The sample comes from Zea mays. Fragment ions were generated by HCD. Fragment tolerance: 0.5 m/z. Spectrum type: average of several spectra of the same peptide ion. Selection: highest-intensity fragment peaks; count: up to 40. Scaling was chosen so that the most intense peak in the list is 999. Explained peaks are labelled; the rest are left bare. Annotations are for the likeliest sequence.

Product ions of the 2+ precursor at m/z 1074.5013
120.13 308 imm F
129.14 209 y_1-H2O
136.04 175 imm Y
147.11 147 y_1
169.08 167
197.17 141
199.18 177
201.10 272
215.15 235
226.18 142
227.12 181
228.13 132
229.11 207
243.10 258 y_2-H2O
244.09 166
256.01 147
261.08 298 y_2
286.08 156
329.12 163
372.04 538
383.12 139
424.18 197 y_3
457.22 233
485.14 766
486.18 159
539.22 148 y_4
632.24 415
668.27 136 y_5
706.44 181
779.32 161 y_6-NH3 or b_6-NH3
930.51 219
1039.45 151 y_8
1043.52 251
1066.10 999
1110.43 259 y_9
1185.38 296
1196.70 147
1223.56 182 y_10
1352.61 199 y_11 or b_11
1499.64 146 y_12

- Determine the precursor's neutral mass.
  First m/z − 1.00728, then × 2: 2146.988 Da.

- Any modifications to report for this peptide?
  Yes, list carbamidomethylation on C1.

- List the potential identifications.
  C(cam)VELFFEIAENKEDYNK
How sure: very high